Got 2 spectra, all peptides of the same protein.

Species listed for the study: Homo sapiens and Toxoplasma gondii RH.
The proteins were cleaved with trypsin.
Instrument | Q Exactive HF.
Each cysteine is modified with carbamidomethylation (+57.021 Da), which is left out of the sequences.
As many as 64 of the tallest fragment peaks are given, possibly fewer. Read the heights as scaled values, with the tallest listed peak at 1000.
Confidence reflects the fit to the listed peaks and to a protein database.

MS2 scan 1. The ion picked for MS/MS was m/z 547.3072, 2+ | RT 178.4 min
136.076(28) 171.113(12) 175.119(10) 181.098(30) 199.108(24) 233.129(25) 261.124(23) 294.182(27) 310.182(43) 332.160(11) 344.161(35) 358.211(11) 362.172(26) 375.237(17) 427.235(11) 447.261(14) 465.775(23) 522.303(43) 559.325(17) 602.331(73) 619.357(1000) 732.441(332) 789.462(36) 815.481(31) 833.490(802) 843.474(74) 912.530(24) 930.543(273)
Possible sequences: {"YPTLPFSLR": 0.99}
Explained peaks: 175.119 y1, 375.237 y3, 522.303 y4, 619.357 y5, 310.182 y5 2+, 732.441 y6, 833.490 y7, 930.543 y8, 465.775 y8 2+, 261.124 b2, 362.172 b3, 358.211 y3-NH3, 602.331 y5-NH3, 815.481 y7-H2O, 912.530 y8-H2O, 344.161 b3-H2O, 233.129 a2, 171.113 PT-CO internal, 181.098 PT-H2O internal, 199.108 PT internal, 332.160 PFS internal, 136.076 imm(Y)

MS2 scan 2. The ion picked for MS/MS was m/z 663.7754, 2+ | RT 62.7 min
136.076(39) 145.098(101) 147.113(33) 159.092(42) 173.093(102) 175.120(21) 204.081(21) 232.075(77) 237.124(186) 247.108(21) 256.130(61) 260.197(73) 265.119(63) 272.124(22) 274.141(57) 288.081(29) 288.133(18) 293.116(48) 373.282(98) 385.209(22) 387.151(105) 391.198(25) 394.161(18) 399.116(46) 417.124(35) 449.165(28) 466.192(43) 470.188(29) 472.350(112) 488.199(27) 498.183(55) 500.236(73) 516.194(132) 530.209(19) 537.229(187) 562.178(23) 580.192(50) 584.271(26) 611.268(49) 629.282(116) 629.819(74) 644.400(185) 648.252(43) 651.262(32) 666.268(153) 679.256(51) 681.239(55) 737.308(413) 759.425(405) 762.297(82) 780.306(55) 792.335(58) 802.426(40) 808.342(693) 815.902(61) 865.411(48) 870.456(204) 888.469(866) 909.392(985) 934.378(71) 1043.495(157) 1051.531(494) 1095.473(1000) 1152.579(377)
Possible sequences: {"ACWTAAEACMR": 0.99}
Explained peaks: 175.120 y1, 466.192 y3, 537.229 y4, 666.268 y5, 737.308 y6, 808.342 y7, 909.392 y8, 1095.473 y9, 232.075 b2, 449.165 y3-NH3, 204.081 a2, 272.124 AAE internal, 288.133 WT internal, 159.092 imm(W)
Probably mixed in: TATYEDGDVIIK, 2+, precursor 662.84. Ions: 147.113 y1, 173.093 b2, 260.197 y2, 274.141 b3, 373.282 y3, 472.350 y4, 644.400 y6, 759.425 y7, 888.469 y8, 1051.531 y9, 1152.579 y10

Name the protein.
Proliferation-associated protein 2G4, putative (BN1205_109470, B9QP72, Toxoplasma gondii).

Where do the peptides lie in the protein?
ACWTAAEACMR (224-234), YPTLPFSLR (352-360).

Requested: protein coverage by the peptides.
20 of 462 residues, which is 4%.